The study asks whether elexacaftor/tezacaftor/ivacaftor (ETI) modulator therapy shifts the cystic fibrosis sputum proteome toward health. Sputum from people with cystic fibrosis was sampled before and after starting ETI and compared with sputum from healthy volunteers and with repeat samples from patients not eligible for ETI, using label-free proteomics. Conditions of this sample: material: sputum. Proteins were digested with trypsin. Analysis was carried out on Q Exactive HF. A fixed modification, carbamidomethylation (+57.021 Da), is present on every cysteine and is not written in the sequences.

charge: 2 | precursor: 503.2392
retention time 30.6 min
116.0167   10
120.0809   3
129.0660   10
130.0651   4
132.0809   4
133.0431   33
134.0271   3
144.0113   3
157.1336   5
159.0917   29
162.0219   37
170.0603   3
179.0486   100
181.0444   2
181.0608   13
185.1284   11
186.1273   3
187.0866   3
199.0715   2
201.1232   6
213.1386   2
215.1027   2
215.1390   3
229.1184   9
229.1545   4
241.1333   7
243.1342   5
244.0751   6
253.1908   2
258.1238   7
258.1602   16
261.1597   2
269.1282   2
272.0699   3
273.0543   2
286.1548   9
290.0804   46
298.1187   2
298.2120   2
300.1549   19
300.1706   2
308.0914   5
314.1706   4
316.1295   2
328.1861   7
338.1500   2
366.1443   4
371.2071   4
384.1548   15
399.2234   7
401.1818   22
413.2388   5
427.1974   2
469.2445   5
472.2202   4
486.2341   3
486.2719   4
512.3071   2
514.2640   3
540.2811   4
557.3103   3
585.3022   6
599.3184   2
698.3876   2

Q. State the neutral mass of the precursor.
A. The calculation (m/z − 1.00728) × 2 returns 1004.464 Da.

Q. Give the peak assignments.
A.
179.0486 → y1 +C
308.0914 → y2 +E
286.1548 → b2 +WV
401.1818 → b3 +D
514.2640 → b4 +I
585.3022 → b5 +A
698.3876 → b6 +L
290.0804 → y2-H2O
258.1602 → a2
486.2719 → a4
557.3103 → a5
157.1336 → int(IA-CO)
185.1284 → int(IA)
201.1232 → int(DI-CO)
215.1027 → int(VD)
215.1390 → int(LE-CO)
229.1184 → int(DI)
243.1342 → int(LE)
298.2120 → int(IAL)
300.1549 → int(DIA)
314.1706 → int(ALE)
328.1861 → int(VDI)
399.2234 → int(VDIA)
413.2388 → int(DIAL)
133.0431 → Imm-C(cam)
159.0917 → Imm-W

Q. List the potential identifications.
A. WVDIALEC
Match probability: 99%

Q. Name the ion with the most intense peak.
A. m/z: 179.0486 | Ion: y1 | Description: the last residue (C), charge 1+